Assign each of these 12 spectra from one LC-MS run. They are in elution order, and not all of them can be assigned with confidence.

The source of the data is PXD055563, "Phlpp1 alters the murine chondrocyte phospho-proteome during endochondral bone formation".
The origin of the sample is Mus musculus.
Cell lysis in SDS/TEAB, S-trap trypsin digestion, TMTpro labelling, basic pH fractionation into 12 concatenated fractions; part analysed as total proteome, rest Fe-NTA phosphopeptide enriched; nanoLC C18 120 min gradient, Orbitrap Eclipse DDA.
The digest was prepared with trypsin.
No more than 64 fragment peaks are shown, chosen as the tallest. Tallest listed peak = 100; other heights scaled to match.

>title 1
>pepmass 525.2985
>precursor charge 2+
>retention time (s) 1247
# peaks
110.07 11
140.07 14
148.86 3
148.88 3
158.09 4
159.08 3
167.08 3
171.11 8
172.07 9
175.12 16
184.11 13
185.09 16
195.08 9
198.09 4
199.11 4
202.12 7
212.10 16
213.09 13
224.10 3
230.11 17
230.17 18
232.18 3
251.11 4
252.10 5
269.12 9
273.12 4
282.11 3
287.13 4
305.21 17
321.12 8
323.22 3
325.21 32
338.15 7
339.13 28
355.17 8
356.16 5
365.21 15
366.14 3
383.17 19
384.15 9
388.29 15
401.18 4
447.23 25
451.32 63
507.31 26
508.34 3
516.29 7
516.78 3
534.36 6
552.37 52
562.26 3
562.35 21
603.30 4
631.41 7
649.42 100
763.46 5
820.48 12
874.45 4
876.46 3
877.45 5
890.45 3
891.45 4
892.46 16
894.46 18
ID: QTGNPTK[+304.2071]
ID confidence: 99%
Calculated monoisotopic mass: 1048.5838 Da | From protein: Prenylcysteine oxidase 1 (Pcyox1, Q9CQF9) | Measured neutral mass: 1048.582 Da
Fragment matches: {"159.08": "internal-TG", "171.11": "internal-PT-CO", "172.07": "internal-GN", "199.11": "internal-PT", "202.12": "a2", "212.10": "b2-H2O", "213.09": "b2-NH3", "230.11": "b2", "269.12": "b3-H2O", "273.12": "internal-TGN", "287.13": "b3", "305.21": "tag ion", "383.17": "b4-H2O", "384.15": "b4-NH3", "401.18": "b4", "451.32": "y1", "516.29": "parent-H2O^2", "534.36": "y2-H2O", "552.37": "y2", "631.41": "y3-H2O", "649.42": "y3", "763.46": "y4", "820.48": "y5"}

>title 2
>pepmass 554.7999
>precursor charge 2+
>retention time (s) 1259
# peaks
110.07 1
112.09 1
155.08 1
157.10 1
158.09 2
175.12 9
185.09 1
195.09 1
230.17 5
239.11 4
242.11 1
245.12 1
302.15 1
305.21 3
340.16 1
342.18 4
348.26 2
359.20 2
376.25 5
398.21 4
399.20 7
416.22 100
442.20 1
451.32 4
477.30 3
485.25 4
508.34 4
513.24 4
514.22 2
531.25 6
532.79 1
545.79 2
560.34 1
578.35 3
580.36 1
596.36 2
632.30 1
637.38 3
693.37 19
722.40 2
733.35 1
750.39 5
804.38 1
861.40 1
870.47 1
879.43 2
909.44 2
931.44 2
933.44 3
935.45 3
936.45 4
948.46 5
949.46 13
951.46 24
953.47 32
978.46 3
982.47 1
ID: [+304.2071]-ATTN[+0.9840]GPSR
ID confidence: 99%
Calculated monoisotopic mass: 1107.5845 Da | From protein: Gem-associated protein 5 (Gemin5, Q8BX17) | Measured neutral mass: 1107.585 Da
Fragment matches: {"112.09": "immonium R-NH3", "155.08": "internal-GP", "157.10": "internal-PS-CO", "158.09": "y1-NH3", "175.12": "y1", "185.09": "internal-PS", "242.11": "internal-GPS", "245.12": "y2-NH3", "305.21": "tag ion", "342.18": "y3-NH3", "348.26": "a1", "359.20": "y3", "376.25": "b1", "398.21": "y4-H2O", "399.20": "y4-NH3", "416.22": "y4", "477.30": "b2", "513.24": "y5-H2O", "514.22": "y5-NH3", "531.25": "y5", "545.79": "parent-H2O^2", "560.34": "b3-H2O", "578.35": "b3", "632.30": "y6", "693.37": "b4", "722.40": "a5", "733.35": "y7", "750.39": "b5"}

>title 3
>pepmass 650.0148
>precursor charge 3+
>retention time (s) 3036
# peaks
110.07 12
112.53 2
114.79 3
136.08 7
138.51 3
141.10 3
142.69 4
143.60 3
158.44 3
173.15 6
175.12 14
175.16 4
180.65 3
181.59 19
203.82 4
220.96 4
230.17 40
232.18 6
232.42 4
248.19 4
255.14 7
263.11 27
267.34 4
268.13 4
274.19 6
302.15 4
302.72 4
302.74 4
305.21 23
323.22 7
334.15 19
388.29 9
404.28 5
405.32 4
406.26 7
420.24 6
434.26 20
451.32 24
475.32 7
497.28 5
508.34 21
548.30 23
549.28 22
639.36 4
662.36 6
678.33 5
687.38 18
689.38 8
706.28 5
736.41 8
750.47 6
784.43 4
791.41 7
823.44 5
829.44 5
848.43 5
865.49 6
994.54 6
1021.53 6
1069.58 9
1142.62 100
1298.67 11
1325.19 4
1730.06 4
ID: [+304.2071]-ENPPSPPTSPAAPQPR as its M+1 isotope
ID confidence: 99%
Calculated monoisotopic mass: 1946.0182 Da | From protein: Swi5-dependent recombination DNA repair protein 1 homolog (Sfr1, Q8BP27) | Measured neutral mass: 1947.023 Da (M+1 peak)
Fragment matches: {"175.12": "y1", "255.14": "y2-NH3", "305.21": "tag ion", "406.26": "a1", "434.26": "b1", "497.28": "y4", "548.30": "b2", "639.36": "y6", "736.41": "y7", "823.44": "y8", "829.44": "b5", "1021.53": "y10"}

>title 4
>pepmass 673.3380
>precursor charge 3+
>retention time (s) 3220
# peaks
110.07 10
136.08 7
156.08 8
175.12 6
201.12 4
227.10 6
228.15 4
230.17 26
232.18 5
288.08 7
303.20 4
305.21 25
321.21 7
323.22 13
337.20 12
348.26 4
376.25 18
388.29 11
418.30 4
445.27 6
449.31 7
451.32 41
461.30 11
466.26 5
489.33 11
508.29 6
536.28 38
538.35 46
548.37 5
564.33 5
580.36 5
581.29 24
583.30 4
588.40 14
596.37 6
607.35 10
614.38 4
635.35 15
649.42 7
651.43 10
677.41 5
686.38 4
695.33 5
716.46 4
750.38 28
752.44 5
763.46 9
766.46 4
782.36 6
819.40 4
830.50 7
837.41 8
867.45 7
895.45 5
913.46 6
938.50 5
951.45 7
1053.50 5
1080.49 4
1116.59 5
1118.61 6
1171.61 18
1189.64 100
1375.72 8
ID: [+304.2071]-AC[+57.0215]VDSNEN[+0.9840]GDLSK[+304.2071]
ID confidence: 90%
Calculated monoisotopic mass: 2016.9919 Da | Measured neutral mass: 2016.992 Da
Fragment matches: {"288.08": "internal-N[+0.9840]GD", "305.21": "tag ion", "348.26": "a1", "376.25": "b1", "451.32": "y1", "508.29": "a2", "536.28": "b2", "538.35": "y2", "607.35": "a3", "635.35": "b3", "651.43": "y3", "750.38": "b4", "766.46": "y4", "819.40": "b5-H2O", "837.41": "b5", "938.50": "y6", "951.45": "b6", "1080.49": "b7"}

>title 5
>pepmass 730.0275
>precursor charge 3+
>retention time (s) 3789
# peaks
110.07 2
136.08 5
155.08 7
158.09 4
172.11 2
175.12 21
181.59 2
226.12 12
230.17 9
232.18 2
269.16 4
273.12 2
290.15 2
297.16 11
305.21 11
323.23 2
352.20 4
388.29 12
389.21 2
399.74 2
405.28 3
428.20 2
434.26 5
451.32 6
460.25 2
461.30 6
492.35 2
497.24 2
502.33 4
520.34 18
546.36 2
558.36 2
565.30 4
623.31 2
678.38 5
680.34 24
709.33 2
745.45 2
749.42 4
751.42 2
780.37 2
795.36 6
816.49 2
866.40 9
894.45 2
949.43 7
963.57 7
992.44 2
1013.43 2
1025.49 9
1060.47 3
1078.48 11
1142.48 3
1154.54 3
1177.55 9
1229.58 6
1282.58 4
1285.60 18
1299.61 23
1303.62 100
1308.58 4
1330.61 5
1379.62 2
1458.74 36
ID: SK[+304.2071]PGAAMVEM[+15.9949]ADGYAVDR
ID confidence: 98%
Calculated monoisotopic mass: 2187.0625 Da | From protein: Heterogeneous nuclear ribonucleoprotein L (Hnrnpl, Q8R081) | Measured neutral mass: 2187.061 Da
Fragment matches: {"136.08": "immonium Y", "158.09": "y1-NH3", "175.12": "y1", "226.12": "internal-PGA", "273.12": "y2-NH3", "290.15": "y2", "297.16": "internal-PGAA", "305.21": "tag ion", "389.21": "y3", "399.74": "b6-H2O^2", "428.20": "internal-PGAAM", "460.25": "y4", "492.35": "a2", "502.33": "b2-H2O", "520.34": "b2", "623.31": "y5", "680.34": "y6", "745.45": "b5", "795.36": "y7", "816.49": "b6", "866.40": "y8", "949.43": "y9-CH4SO", "1013.43": "y9", "1078.48": "y10-CH4SO", "1142.48": "y10", "1177.55": "y11-CH4SO", "1308.58": "y12-CH4SO", "1379.62": "y13-CH4SO"}

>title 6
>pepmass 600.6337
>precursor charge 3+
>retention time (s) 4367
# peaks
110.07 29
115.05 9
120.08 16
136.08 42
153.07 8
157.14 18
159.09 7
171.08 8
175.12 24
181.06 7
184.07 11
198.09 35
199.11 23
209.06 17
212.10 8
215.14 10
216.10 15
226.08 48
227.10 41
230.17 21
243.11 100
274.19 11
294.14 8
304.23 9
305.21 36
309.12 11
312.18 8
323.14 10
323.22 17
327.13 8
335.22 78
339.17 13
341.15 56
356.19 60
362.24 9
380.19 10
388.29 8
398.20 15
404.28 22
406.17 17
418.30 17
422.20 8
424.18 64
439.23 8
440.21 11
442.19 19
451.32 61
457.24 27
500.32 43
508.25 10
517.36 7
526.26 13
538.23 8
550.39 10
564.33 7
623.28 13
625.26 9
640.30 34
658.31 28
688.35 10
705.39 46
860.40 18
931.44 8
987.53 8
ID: [+304.2071]-VWDYAGDNYVHR as its M+1 isotope
ID confidence: 85%
Calculated monoisotopic mass: 1797.8759 Da | From protein: BRCA1-associated protein (Brap, Q99MP8) | Measured neutral mass: 1798.879 Da (M+1 peak)
Fragment matches: {"110.07": "immonium H", "136.08": "immonium Y", "159.09": "immonium W", "175.12": "y1", "305.21": "tag ion", "312.18": "y2", "404.28": "b1", "688.35": "y5", "705.39": "b3", "860.40": "y7", "931.44": "y8"}

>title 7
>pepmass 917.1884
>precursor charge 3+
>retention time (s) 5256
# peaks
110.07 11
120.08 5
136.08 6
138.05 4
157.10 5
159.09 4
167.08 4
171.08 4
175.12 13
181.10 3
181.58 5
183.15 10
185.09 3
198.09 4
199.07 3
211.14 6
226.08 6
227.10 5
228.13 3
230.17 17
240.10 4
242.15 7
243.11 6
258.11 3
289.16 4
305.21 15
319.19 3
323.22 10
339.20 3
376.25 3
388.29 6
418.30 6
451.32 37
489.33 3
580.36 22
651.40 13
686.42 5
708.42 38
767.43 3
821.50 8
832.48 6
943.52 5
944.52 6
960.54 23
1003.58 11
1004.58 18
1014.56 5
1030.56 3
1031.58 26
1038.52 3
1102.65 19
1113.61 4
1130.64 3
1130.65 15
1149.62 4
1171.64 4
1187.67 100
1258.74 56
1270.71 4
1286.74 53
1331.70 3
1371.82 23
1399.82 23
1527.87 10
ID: [+304.2071]-RLEEQAVGVIQNTSPLGAEK[+304.2071] as its M+2 isotope
ID confidence: 55%
Other contenders: [+304.2071]-RLEEQAVGVIQN[+0.9840]TSPLGAEK[+304.2071] as its M+1 isotope (40%)
A deamidated peptide is hard to tell from a heavier isotope of the unmodified one.
From protein: Nesprin-3 (Syne3, Q4FZC9) | Measured neutral mass: 2748.543 Da (M+2 peak)
Fragment matches (best match): {"157.10": "internal-VG", "167.08": "internal-SP-H2O", "183.15": "internal-PL-CO", "185.09": "internal-SP", "211.14": "internal-PL", "228.13": "internal-AVG", "240.10": "internal-EQ-H2O", "242.15": "internal-IQ", "243.11": "internal-QN", "258.11": "internal-EQ", "305.21": "tag ion", "339.20": "internal-PLGA", "451.32": "y1", "580.36": "y2", "651.40": "y3", "686.42": "b3-NH3", "708.42": "y4", "821.50": "y5", "832.48": "b4", "943.52": "b5-NH3", "944.52": "b5-NH3 M+1", "960.54": "b5", "1003.58": "a6", "1004.58": "a6 M+1", "1014.56": "b6-NH3", "1031.58": "b6", "1102.65": "a7", "1113.61": "b7-NH3", "1130.65": "b7", "1187.67": "b8", "1258.74": "a9", "1286.74": "b9", "1331.70": "y10-NH3", "1371.82": "a10", "1399.82": "b10", "1527.87": "b11"}

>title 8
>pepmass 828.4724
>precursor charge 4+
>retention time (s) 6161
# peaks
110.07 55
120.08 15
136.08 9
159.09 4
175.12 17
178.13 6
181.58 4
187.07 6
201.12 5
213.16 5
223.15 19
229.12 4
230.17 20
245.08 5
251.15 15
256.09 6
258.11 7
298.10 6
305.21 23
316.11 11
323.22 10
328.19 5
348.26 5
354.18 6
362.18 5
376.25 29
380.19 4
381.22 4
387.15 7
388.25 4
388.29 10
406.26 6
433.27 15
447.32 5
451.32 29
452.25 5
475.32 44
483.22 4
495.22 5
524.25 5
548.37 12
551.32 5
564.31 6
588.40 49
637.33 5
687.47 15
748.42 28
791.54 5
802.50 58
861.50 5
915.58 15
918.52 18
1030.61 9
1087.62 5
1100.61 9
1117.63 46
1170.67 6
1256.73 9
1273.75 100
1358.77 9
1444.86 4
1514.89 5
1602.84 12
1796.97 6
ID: [+304.2071]-AVLVDLN[+0.9840]GTLHIEDAAVPGAQEALK[+304.2071]R as its M+1 isotope
ID confidence: 90%
Calculated monoisotopic mass: 3308.8589 Da | From protein: Haloacid dehalogenase-like hydrolase domain-containing protein 2 (Hdhd2, Q3UGR5) | Measured neutral mass: 3309.860 Da (M+1 peak)
Fragment matches: {"110.07": "immonium H", "175.12": "y1", "187.07": "internal-DA", "201.12": "internal-DL-CO", "213.16": "internal-VL", "223.15": "internal-LH-CO", "229.12": "internal-DL", "245.08": "internal-ED", "251.15": "internal-LH", "258.11": "internal-QE", "298.10": "internal-EDA-H2O", "305.21": "tag ion", "316.11": "internal-EDA", "328.19": "internal-LVD", "348.26": "a1", "354.18": "internal-PGAQ", "362.18": "internal-HIE-H2O", "376.25": "b1", "380.19": "internal-HIE", "387.15": "internal-EDAA", "447.32": "a2", "475.32": "b2", "483.22": "internal-PGAQE", "495.22": "internal-HIED", "588.40": "b3", "687.47": "b4", "791.54": "y4", "802.50": "b5", "915.58": "b6", "1030.61": "b7", "1087.62": "b8", "1170.67": "b9-H2O", "1256.73": "y9-NH3", "1273.75": "y9", "1514.89": "y12"}

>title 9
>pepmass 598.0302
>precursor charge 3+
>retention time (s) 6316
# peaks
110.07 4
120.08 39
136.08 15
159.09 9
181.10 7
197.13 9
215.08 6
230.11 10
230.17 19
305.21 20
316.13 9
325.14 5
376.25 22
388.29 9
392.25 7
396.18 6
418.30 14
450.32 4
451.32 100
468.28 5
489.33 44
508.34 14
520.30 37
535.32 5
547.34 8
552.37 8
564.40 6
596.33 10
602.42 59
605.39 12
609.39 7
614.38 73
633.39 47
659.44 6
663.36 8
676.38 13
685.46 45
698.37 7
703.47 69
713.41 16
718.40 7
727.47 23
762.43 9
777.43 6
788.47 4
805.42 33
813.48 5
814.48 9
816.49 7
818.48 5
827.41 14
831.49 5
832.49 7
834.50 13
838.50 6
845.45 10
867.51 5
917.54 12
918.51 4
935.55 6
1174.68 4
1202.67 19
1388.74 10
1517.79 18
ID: [+304.2071]-AILTMTQLYK[+304.2071] as its M+2 isotope
ID confidence: 99%
Calculated monoisotopic mass: 1789.0669 Da | From protein: Symplekin (Sympk, Q80X82) | Measured neutral mass: 1791.069 Da (M+2 peak)
Fragment matches: {"136.08": "immonium Y", "230.11": "internal-TQ", "305.21": "tag ion", "376.25": "b1", "451.32": "y1", "489.33": "b2", "602.42": "b3", "614.38": "y2", "685.46": "b4-H2O", "703.47": "b4", "727.47": "y3", "816.49": "b5-H2O", "834.50": "b5", "838.50": "y4-NH3", "917.54": "b6-H2O", "935.55": "b6"}

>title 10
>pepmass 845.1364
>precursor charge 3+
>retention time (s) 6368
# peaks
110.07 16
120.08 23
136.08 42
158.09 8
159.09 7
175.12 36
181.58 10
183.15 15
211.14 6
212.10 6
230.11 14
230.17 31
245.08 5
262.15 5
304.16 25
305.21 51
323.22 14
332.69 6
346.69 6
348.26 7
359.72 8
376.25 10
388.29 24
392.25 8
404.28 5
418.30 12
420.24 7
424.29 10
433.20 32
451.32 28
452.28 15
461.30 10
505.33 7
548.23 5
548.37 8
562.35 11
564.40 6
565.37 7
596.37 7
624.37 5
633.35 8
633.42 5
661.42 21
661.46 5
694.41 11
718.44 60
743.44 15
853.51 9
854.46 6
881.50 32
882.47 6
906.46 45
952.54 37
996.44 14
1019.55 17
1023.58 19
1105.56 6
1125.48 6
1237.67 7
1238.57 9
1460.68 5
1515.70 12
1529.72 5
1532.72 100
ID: [+304.2071]-SLGVGYAAVDNPIFYK[+304.2071]PN
ID confidence: 99%
Calculated monoisotopic mass: 2532.3874 Da | From protein: NAD(P) transhydrogenase, mitochondrial (Nnt, Q61941) | Measured neutral mass: 2532.387 Da | Peptide ends: one end was not made by the enzyme
Fragment matches: {"120.08": "immonium F", "136.08": "immonium Y", "212.10": "y2-H2O", "230.11": "y2", "305.21": "tag ion", "392.25": "b1", "505.33": "b2", "562.35": "b3", "633.42": "a4", "661.42": "b4", "718.44": "b5", "743.44": "internal-FYK[+304.2071]", "853.51": "a6", "881.50": "b6", "952.54": "b7", "1023.58": "b8", "1237.67": "b10"}

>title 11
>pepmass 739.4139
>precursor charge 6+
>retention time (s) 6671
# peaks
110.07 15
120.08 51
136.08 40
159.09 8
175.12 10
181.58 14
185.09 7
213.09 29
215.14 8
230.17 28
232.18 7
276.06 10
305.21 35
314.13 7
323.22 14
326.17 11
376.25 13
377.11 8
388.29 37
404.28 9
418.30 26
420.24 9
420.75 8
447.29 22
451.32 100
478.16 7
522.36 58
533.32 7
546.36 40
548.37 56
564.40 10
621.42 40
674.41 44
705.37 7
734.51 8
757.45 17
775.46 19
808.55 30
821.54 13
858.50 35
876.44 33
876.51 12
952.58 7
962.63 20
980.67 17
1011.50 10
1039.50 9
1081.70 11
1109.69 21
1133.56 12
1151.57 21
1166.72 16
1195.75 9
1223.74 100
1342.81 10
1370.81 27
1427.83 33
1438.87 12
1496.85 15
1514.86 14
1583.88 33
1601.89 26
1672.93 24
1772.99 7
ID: [+304.2071]-K[+304.2071]APGFGGFGSSAVSGGSTAAMITETIIETDK[+304.2071]PK[+304.2071] as its M+2 isotope
ID confidence: 90%
Calculated monoisotopic mass: 4428.4357 Da | From protein: Coatomer subunit delta (Arcn1, Q5XJY5) | Measured neutral mass: 4430.440 Da (M+2 peak)
Fragment matches: {"120.08": "immonium F", "215.14": "internal-IT", "305.21": "tag ion", "451.32": "y1", "548.37": "y2", "808.55": "b2", "962.63": "b4", "980.67": "y3", "1081.70": "a5", "1109.69": "b5", "1166.72": "b6", "1195.75": "a7", "1223.74": "b7", "1342.81": "a8", "1370.81": "b8", "1427.83": "b9", "1438.87": "y7", "1496.85": "b10-H2O", "1514.86": "b10", "1583.88": "b11-H2O", "1601.89": "b11", "1672.93": "b12"}

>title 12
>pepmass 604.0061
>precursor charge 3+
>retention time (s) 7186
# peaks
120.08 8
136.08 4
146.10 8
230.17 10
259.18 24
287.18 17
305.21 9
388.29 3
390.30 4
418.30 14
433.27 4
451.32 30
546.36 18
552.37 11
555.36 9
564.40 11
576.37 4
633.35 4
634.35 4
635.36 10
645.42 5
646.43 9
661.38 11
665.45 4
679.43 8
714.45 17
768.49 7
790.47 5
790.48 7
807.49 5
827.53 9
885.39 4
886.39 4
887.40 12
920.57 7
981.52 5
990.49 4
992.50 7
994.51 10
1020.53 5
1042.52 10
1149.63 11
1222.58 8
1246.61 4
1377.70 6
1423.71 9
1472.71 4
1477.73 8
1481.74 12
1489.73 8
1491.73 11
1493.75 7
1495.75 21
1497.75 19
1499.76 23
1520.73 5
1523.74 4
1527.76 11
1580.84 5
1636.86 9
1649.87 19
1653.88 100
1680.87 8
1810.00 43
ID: [+304.2071]-LQDMLDGFIK[+304.2071] plus a sodium ion in place of a proton (+21.982 Da), site not determined
ID confidence: 90%
From protein: Eukaryotic translation initiation factor 5 (Eif5, P59325) | Measured neutral mass: 1808.996 Da
Fragment matches: {"120.08": "immonium F", "305.21": "tag ion", "390.30": "a1", "418.30": "b1", "451.32": "y1", "546.36": "b2", "564.40": "y2", "661.38": "b3", "768.49": "y4", "1042.52": "b6", "1149.63": "y7", "1246.61": "b8", "1810.00": "parent"}